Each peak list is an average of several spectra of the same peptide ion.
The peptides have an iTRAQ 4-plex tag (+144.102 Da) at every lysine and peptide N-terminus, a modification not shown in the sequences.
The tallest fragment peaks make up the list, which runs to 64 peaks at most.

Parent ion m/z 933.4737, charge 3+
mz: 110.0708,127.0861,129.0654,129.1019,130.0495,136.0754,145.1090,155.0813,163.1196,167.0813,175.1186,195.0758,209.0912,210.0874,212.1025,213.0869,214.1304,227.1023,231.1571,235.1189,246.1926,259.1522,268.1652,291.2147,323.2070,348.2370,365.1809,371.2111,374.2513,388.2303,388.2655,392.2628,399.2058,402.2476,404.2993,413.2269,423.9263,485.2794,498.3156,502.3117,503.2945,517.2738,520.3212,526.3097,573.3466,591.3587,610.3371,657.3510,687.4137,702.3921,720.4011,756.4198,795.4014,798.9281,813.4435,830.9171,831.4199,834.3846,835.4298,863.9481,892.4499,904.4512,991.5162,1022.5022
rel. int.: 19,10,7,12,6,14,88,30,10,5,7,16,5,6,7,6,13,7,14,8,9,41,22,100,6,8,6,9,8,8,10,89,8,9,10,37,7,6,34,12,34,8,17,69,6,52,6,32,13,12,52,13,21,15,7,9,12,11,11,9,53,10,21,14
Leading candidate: NPGIMVGMEEKDAFVGDEAQTK (99%)
Modified residues: only the fixed ones
Calculated mass: 2797.3992 Da
Species: Plasmodium falciparum
Residues whose order the peaks leave open: P2-G3, M8-E10, K11-D12
Fragment matches: 291.2147 (y1), 392.2628 (y2), 520.3212 (y3), 591.3587 (y4), 720.4011 (y5), 835.4298 (y6), 892.4499 (y7), 991.5162 (y8), 798.9281 (y12(2+)), 259.1522 (b1), 413.2269 (b3), 526.3097 (b4), 657.3510 (b5), 756.4198 (b6), 813.4435 (b7), 795.4014 (b12(2+)), 830.9171 (b13(2+)), 904.4512 (b14(2+)), 374.2513 (y2-18), 502.3117 (y3-18), 503.2945 (y3-17), 573.3466 (y4-18), 702.3921 (y5-18), 231.1571 (a1), 498.3156 (a4), 127.0861 (int PG-28), 155.0813 (int PG), 268.1652 (int PGI), 388.2303 (int KD), 399.2058 (int PGIM), 402.2476 (int EK), 517.2738 (int EKD), 145.1090 (tag ion), 831.4199 (b13(2+) isotope)

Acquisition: Sampled organism(s): Plasmodium falciparum. Fragmentation = HCD.